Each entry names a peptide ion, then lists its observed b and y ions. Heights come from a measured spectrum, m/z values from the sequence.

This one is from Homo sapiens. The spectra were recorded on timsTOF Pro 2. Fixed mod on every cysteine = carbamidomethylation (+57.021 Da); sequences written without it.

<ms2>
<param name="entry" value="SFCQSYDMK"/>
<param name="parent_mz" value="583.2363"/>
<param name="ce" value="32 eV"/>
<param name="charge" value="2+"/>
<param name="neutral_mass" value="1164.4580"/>
<mz>278.153 610.229 643.276 771.334 931.365</mz>
<intensity>63 84 100 54 48</intensity>
<annotation>"y2" "b5" "y5" "y6" "y7"</annotation>
</ms2>

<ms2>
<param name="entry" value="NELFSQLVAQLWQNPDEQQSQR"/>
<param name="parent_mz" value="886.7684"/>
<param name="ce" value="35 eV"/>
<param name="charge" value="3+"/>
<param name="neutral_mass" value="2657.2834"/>
<mz>357.177 390.210 494.228 504.245 518.268 551.250 615.279 646.327 708.319 719.336 764.861 775.369 832.420 864.408 890.396 931.488 970.485 987.449 1002.525 1101.492 1130.584 1229.551 1243.668 1415.630 1429.747 1557.806</mz>
<intensity>96 53 39 61 40 54 27 50 61 17 22 62 35 84 44 30 44 56 78 100 25 10 50 27 23 34</intensity>
<annotation>"b3" "y3" "y8++" "b4" "y4" "y9++" "y10++" "y5" "y11++" "b6" "y12++" "y6" "b7" "y14++" "y7" "b8" "y16++" "y8" "b9" "y9" "b10" "y10" "b11" "y11" "b12" "b13"</annotation>
</ms2>

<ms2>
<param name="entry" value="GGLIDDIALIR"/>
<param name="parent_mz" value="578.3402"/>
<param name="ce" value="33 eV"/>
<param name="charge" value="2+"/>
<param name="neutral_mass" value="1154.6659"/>
<mz>401.287 472.324 585.408 700.435 755.393 815.462 928.546 1041.630</mz>
<intensity>54 76 100 92 18 84 51 16</intensity>
<annotation>"y3" "y4" "y5" "y6" "b8" "y7" "y8" "y9"</annotation>
</ms2>

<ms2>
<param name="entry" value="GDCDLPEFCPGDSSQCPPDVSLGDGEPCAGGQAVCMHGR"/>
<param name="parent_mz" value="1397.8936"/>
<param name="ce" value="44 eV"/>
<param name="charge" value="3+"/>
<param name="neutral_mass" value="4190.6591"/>
<mz>448.113 561.197 660.270 700.803 934.361 936.401 979.917 1029.451 1072.478 1094.392 1400.598</mz>
<intensity>75 73 48 44 41 59 34 100 44 76 49</intensity>
<annotation>"b4" "b5" "y5" "y13++" "b8" "y18++" "y19++" "y20++" "y10" "b9" "y13"</annotation>
</ms2>

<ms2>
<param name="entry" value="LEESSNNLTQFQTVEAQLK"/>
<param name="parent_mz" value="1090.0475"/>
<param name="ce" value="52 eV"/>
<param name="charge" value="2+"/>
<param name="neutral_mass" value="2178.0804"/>
<mz>459.293 546.241 588.335 660.284 687.404 774.326 788.451 887.411 916.510 1063.578 1292.684 1391.644</mz>
<intensity>46 64 100 45 32 34 87 88 98 66 20 48</intensity>
<annotation>"y4" "b5" "y5" "b6" "y6" "b7" "y7" "b8" "y8" "y9" "y11" "b12"</annotation>
</ms2>

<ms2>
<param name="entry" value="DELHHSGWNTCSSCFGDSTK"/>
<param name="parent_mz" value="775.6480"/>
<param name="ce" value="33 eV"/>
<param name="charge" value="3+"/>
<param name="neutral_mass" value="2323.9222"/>
<mz>481.709 495.220 507.241 538.731 574.721 589.255 625.245 632.279 654.309 669.270 712.786 719.311 756.302 775.306 776.332 814.340 847.333 901.372 915.862 962.411 984.392 988.404 995.876 1039.392 1040.934 1076.454 1089.916 1148.435 1177.502 1249.482 1424.565</mz>
<intensity>47 20 48 100 57 36 34 24 35 38 35 25 55 16 98 45 36 56 29 33 31 55 30 8 39 31 22 43 44 14 24</intensity>
<annotation>"b8++" "b4" "y5" "b9++" "y10++" "b10++" "y11++" "b5" "y6" "b11++" "b12++" "b6" "b13++" "y13++" "b7" "y7" "y15++" "y8" "y16++" "b8" "y17++" "y9" "b17++" "b18++" "y18++" "b9" "b19++" "y10" "b10" "y11" "b12"</annotation>
</ms2>

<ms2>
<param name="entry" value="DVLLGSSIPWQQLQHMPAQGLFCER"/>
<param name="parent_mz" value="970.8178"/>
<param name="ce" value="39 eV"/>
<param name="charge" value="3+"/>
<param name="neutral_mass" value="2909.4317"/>
<mz>328.187 441.271 909.425 1063.507 1077.515 1120.049 1207.081 1235.591</mz>
<intensity>67 47 46 100 61 36 37 36</intensity>
<annotation>"b3" "b4" "y7" "y17++" "y9" "y18++" "y20++" "y21++"</annotation>
</ms2>

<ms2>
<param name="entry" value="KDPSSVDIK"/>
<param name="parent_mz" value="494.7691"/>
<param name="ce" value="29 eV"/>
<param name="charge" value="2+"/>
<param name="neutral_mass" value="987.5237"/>
<mz>260.197 375.224 474.292 515.246 561.324 614.314 648.356 729.341 745.409 842.425 860.436</mz>
<intensity>44 57 30 41 52 29 32 28 100 8 43</intensity>
<annotation>"y2" "y3" "y4" "b5" "y5" "b6" "y6" "b7" "y7" "b8" "y8"</annotation>
</ms2>

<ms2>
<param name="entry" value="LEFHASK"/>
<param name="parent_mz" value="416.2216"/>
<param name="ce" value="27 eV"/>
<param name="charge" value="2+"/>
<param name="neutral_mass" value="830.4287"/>
<mz>234.145 243.134 305.182 442.241 589.309 598.298 718.352</mz>
<intensity>45 72 69 100 69 83 76</intensity>
<annotation>"y2" "b2" "y3" "y4" "y5" "b5" "y6"</annotation>
</ms2>

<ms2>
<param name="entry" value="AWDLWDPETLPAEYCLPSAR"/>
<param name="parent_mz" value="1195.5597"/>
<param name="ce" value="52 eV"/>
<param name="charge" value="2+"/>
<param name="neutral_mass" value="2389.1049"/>
<mz>373.151 486.235 543.325 703.356 787.341 995.461 1163.551 1227.568 1276.635</mz>
<intensity>45 100 45 42 82 65 81 52 42</intensity>
<annotation>"b3" "b4" "y5" "y6" "b6" "y8" "y10" "b10" "y11"</annotation>
</ms2>

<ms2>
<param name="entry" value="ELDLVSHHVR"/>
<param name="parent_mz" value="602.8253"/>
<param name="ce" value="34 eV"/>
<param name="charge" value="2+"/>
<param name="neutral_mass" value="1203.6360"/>
<mz>243.134 274.187 358.161 411.246 471.245 548.305 570.313 635.337 657.345 734.406 794.404 847.490 931.463 962.517 1030.532 1075.601</mz>
<intensity>14 7 11 41 31 55 27 100 25 52 15 9 10 43 7 5</intensity>
<annotation>"b2" "y2" "b3" "y3" "b4" "y4" "b5" "y5" "b6" "y6" "b7" "y7" "b8" "y8" "b9" "y9"</annotation>
</ms2>

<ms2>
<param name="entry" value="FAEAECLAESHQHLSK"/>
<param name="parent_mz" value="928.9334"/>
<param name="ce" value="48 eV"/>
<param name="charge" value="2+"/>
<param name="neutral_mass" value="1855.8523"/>
<mz>347.229 348.155 484.288 548.235 708.266 749.405 821.350 836.437 965.480 1021.430 1036.517 1149.601 1309.632</mz>
<intensity>48 61 66 96 38 33 51 67 62 66 54 100 81</intensity>
<annotation>"y3" "b3" "y4" "b5" "b6" "y6" "b7" "y7" "y8" "b9" "y9" "y10" "y11"</annotation>
</ms2>